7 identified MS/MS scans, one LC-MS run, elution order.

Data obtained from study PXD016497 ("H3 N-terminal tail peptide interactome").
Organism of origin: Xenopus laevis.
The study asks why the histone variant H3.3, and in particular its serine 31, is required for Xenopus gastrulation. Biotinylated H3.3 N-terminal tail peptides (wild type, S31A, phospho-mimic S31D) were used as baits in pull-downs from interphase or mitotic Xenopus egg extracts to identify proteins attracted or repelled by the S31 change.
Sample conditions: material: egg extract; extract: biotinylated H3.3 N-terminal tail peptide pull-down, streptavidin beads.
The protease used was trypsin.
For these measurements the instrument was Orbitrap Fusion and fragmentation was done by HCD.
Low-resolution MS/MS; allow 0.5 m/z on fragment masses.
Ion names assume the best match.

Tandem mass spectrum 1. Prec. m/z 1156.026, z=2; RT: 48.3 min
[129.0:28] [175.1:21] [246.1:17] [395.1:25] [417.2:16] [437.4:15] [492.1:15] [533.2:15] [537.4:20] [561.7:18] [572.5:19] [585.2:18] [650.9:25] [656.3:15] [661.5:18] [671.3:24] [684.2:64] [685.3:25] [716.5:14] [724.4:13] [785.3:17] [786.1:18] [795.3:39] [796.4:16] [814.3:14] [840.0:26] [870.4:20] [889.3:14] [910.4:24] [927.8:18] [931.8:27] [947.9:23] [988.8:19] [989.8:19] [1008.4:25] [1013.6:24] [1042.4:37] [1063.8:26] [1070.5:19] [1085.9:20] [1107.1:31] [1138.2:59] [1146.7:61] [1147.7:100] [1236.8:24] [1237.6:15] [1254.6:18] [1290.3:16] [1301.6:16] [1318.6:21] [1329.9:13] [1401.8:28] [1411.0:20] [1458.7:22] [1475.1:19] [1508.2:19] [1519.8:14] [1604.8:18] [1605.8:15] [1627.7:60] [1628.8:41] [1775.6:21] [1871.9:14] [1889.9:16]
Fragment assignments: {"175.1": "y1", "395.1": "a4", "537.4": "b5", "656.3": "a6", "684.2": "b6", "685.3": "b6 isotope", "724.4": "y6", "795.3": "y7", "796.4": "y7 isotope", "814.3": "y14^2+", "910.4": "y8 or b8", "1013.6": "y17^2+", "1042.4": "y18^2+", "1146.7": "p-18^2+", "1254.6": "y11", "1401.8": "y12 or b12", "1627.7": "y14", "1628.8": "y14 isotope", "1871.9": "y16-17"}
Ranked matches:
- VEGHNFPEFKESDAMFAAER (prob. 99%)
Stretches of unproven order: V1-E2, H4-N5, P7-F9, K10-D13, M15-E19

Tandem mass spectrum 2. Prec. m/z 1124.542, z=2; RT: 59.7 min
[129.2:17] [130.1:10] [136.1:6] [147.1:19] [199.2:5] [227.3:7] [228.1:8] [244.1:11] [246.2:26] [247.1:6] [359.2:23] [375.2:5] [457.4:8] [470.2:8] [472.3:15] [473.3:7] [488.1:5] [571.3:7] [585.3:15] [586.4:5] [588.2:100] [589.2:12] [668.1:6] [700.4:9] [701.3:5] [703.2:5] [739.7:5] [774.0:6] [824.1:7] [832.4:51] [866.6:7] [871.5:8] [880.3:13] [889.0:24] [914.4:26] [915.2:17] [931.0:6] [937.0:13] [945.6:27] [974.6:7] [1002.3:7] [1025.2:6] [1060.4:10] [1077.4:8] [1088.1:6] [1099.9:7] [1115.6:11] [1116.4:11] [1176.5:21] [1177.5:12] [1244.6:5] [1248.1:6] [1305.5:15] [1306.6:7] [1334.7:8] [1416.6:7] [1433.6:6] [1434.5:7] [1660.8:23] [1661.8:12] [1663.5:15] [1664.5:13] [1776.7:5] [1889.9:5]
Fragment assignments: {"129.2": "y1-18", "136.1": "imm Y", "147.1": "y1", "227.3": "b2-17", "228.1": "y2-18", "244.1": "b2", "246.2": "y2", "359.2": "b3 or y3", "472.3": "y4", "571.3": "b5-17", "585.3": "y5", "588.2": "b5", "589.2": "b5 isotope", "700.4": "y6", "701.3": "y6 isotope", "832.4": "b14^2+", "914.4": "b8", "915.2": "b8 isotope", "945.6": "y16^2+ or b16^2+", "1060.4": "b9-17", "1077.4": "b9", "1115.6": "p-18^2+", "1116.4": "p-17^2+", "1176.5": "b10", "1177.5": "b10 isotope", "1305.5": "b11", "1306.6": "b11 isotope", "1334.7": "y11", "1416.6": "b12-17", "1433.6": "b12", "1660.8": "y14", "1661.8": "y14 isotope", "1663.5": "b14", "1664.5": "b14 isotope", "1776.7": "b15"}
Ranked matches:
- SRDNDPNDYVEQDDILIVK (prob. 99%)
Stretches of unproven order: S1-R2, D3-D5, P6-D8

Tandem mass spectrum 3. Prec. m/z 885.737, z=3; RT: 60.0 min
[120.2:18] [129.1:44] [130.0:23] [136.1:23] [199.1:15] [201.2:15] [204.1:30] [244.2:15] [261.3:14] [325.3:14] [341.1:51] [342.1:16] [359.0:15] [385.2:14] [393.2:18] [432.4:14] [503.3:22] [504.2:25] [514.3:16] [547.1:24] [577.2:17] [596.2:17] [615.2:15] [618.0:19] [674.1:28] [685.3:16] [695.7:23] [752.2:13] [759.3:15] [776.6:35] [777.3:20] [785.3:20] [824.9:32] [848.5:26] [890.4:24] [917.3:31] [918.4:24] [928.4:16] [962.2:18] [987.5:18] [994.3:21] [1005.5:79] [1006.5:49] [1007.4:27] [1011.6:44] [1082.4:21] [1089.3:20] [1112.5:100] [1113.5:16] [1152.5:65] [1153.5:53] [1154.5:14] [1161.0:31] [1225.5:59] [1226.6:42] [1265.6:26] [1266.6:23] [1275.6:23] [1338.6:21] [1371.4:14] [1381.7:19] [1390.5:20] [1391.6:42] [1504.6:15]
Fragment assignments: {"120.2": "imm F", "129.1": "y1-18", "136.1": "imm Y", "201.2": "b2", "204.1": "y2", "341.1": "y3", "503.3": "b8^2+", "504.2": "y4", "596.2": "b5-18", "695.7": "y12^2+", "752.2": "y13^2+", "759.3": "b6-18", "776.6": "y19^3+", "777.3": "b6", "785.3": "y7-17", "890.4": "b7", "917.3": "y8", "987.5": "b8-18", "1005.5": "b8", "1006.5": "b8 isotope", "1152.5": "b9", "1153.5": "b9 isotope", "1265.6": "b10", "1266.6": "b10 isotope", "1275.6": "y11", "1390.5": "y12"}
Ranked matches:
- EAQREYLDFLDDDQDQGLYHGK (prob. 99%)
Stretches of unproven order: E1-A2, R4-Y6, D12-Q14, D15-L18, G21-K22

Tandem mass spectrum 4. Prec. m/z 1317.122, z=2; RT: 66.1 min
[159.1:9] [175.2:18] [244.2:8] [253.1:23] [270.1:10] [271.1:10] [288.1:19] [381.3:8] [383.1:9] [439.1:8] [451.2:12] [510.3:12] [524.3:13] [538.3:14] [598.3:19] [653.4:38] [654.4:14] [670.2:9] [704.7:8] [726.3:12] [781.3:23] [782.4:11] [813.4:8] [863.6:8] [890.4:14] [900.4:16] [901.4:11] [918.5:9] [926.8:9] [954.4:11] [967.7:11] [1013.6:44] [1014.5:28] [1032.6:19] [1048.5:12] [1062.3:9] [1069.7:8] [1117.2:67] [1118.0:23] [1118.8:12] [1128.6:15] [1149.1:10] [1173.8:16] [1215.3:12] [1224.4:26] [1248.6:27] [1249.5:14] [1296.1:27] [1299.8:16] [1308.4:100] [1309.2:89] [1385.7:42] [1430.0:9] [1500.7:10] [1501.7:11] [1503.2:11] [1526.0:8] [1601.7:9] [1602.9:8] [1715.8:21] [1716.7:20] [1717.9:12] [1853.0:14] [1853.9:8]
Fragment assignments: {"175.2": "y1", "270.1": "b3-18", "271.1": "y2-17 or b3-17", "288.1": "b3 or y2", "383.1": "b4-18", "451.2": "y3", "510.3": "a5", "538.3": "b5", "598.3": "y4", "653.4": "b6", "654.4": "b6 isotope", "726.3": "y5", "781.3": "b7", "782.4": "b7 isotope", "813.4": "y6", "890.4": "a8", "900.4": "y7 or b8-18", "918.5": "b8", "954.4": "b17^2+", "1013.6": "y8", "1032.6": "b9", "1048.5": "y17^2+", "1117.2": "y18^2+", "1128.6": "y9", "1173.8": "y19^2+ or b20^2+", "1215.3": "y20-18^2+", "1224.4": "y20^2+", "1248.6": "b11", "1249.5": "b11 isotope", "1308.4": "p-18^2+", "1385.7": "y11", "1500.7": "y12", "1501.7": "y12 isotope", "1601.7": "y13", "1602.9": "y13 isotope", "1715.8": "y14 or b15-18", "1853.0": "y15", "1853.9": "y15 isotope"}
Ranked matches:
- SVTIHDQHNTDWADLSSQFYLR (prob. 99%)
Stretches of unproven order: S1-V2, T3-I4, W12-A13, L15-S16, Y20-L21

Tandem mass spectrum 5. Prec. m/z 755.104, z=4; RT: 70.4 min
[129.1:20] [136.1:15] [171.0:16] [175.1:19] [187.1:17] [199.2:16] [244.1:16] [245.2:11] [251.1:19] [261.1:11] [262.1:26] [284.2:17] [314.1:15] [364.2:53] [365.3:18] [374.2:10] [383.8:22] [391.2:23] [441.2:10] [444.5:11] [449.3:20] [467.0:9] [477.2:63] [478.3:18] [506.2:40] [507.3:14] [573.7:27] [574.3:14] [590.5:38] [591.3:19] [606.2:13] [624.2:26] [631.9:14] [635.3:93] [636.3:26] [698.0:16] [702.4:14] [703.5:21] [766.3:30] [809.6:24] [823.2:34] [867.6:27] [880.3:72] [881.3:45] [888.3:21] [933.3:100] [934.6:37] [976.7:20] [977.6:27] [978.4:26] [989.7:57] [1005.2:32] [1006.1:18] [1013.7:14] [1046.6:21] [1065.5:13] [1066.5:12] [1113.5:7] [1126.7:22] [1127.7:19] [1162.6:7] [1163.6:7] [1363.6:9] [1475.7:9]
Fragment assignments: {"136.1": "imm Y", "175.1": "y1", "199.2": "a2", "244.1": "y2-18", "262.1": "y2", "364.2": "b3", "365.3": "b3 isotope", "374.2": "y3-17", "383.8": "y6^2+", "391.2": "y3", "449.3": "a4", "477.2": "b4", "478.3": "b4 isotope", "506.2": "y4", "507.3": "y4 isotope", "590.5": "b5", "591.3": "b5 isotope", "631.9": "b11^2+", "635.3": "y5", "636.3": "y5 isotope", "703.5": "b6", "766.3": "y6", "823.2": "y7", "880.3": "y8", "881.3": "y8 isotope", "976.7": "b17^2+", "977.6": "y18^2+", "1005.2": "b18^2+", "1046.6": "b9-18", "1126.7": "b21^2+"}
Ranked matches:
- LLHLLLDDMPTRPYSADGEGGMEDESR (prob. 99%)
Stretches of unproven order: L1-H3, D7-M9, P10-T11, R12-D17

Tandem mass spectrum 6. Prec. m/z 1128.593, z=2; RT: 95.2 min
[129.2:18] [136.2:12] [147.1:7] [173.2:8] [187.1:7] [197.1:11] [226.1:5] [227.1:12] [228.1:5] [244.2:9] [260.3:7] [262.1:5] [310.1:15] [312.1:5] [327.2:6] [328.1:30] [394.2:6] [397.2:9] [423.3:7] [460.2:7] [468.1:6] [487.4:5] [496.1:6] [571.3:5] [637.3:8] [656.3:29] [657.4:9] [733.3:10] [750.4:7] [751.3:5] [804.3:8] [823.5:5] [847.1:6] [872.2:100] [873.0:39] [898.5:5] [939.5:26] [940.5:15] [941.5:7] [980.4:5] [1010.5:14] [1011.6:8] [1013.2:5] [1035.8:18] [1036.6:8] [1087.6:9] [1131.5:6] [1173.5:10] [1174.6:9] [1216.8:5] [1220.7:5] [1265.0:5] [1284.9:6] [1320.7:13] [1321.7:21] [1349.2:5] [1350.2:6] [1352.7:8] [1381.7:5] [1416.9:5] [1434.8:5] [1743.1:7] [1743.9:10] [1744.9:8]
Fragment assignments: {"129.2": "y1-18", "136.2": "imm Y", "147.1": "y1", "187.1": "b2", "260.3": "y2", "460.2": "y4", "496.1": "b5-18", "656.3": "y6", "657.4": "y6 isotope", "872.2": "y16^2+", "939.5": "y9", "940.5": "y9 isotope", "1010.5": "y10", "1011.6": "y10 isotope", "1035.8": "y19^2+", "1173.5": "y11", "1174.6": "y11 isotope", "1320.7": "y12"}
Ranked matches:
- SVPETPPDIFYAPSVPVAELK (prob. 99%)
Stretches of unproven order: S1-V2, P3-T5, P6-I9, P13-V15, P16-V17, A18-E19

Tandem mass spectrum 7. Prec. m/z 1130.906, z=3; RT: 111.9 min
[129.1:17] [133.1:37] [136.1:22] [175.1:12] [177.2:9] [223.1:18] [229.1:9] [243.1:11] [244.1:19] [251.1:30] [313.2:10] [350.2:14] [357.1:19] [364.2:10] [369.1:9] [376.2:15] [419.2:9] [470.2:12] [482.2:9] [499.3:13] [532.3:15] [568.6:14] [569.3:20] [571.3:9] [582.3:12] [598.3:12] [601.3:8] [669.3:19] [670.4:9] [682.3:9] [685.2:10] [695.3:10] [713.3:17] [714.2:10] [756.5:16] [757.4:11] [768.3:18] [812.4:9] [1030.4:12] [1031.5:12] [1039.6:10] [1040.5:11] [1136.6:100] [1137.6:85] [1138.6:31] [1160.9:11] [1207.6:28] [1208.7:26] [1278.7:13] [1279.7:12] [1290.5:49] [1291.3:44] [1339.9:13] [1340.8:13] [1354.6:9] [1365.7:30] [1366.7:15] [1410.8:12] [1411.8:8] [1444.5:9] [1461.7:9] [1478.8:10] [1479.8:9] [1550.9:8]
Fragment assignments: {"136.1": "imm Y", "175.1": "y1", "223.1": "a2", "251.1": "b2", "364.2": "b3", "532.3": "b5-18", "695.3": "b6-18", "713.3": "b6", "714.2": "b6 isotope", "756.5": "y6", "812.4": "b7", "1039.6": "y9", "1136.6": "y10", "1137.6": "y10 isotope", "1207.6": "y11", "1208.7": "y11 isotope", "1278.7": "y12", "1279.7": "y12 isotope", "1290.5": "y25^2+", "1339.9": "y26^2+", "1365.7": "y13", "1366.7": "y13 isotope", "1478.8": "y14", "1479.8": "y14 isotope"}
Ranked matches:
- SYIEGYVPSQADVAVFDALSAAPPADLFHALR (prob. 90%)
Stretches of unproven order: S1-Y2, E4-Y6, P8-A18, P24-D26, L27-L31